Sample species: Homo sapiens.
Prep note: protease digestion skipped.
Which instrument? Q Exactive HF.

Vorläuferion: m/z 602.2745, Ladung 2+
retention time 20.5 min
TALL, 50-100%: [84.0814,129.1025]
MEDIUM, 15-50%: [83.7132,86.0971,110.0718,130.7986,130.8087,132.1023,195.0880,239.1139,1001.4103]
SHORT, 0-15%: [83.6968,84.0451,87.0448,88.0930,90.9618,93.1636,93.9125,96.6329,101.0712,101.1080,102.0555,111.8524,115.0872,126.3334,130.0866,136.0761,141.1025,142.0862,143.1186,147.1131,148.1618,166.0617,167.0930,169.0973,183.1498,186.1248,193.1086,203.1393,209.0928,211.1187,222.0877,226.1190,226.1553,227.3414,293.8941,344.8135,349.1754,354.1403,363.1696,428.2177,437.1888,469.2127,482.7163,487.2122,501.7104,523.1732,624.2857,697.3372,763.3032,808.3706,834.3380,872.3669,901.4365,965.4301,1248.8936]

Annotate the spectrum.
y1 +L 132.1023, y2 +A 203.1393, y8 965.4301, b2 +TH 239.1139, b3 +D 354.1403, b5 +RN 624.2857, b6^2+ +T 363.1696, b7 +M[Oxidation] 872.3669, b8 +E 1001.4103, y8-CH4SO 901.4365, b7-CH4SO 808.3706, a2 211.1187, Imm-E-H2O 84.0451, Imm-L/I 86.0971, Imm-E 102.0555, Imm-H 110.0718

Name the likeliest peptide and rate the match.
THDRNTM[Oxidation]EAL, 0.99

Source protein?
Thymidine kinase, cytosolic (TK1, P04183), residues 67 to 76.